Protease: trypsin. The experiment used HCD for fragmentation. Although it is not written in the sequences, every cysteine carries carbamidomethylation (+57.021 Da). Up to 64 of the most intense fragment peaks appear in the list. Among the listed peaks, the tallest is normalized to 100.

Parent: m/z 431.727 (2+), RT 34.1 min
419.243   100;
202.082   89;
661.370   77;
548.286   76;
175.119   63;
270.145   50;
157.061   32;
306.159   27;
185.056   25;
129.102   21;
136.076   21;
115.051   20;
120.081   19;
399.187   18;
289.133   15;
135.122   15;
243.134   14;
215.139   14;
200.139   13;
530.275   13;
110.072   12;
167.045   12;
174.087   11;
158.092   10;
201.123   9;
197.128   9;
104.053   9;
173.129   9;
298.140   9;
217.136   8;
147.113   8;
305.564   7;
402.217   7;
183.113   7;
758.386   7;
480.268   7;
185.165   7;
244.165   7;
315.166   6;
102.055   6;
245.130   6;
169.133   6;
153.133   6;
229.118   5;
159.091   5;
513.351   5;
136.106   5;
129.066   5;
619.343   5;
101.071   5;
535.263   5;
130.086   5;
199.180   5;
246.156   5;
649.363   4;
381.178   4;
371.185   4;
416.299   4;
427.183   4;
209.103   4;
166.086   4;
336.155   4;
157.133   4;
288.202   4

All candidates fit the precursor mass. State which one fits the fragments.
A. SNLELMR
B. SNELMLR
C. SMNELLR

Option A, SNLELMR.

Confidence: 99%
Peak labels:
175.12 y1+
306.16 y2+
419.24 y3+
548.29 y4+
661.37 y5+
202.08 b2+
315.17 b3+
158.09 y1-NH3+
289.13 y2-NH3+
402.22 y3-NH3+
530.28 y4-H2O+
758.39 y6-NH3+
185.06 b2-NH3+
298.14 b3-NH3+
427.18 b4-NH3+
174.09 a2+
215.14 int. LE-CO
217.14 int. LM-CO
243.13 int. LE
245.13 int. LM
102.06 immonium E
104.05 immonium M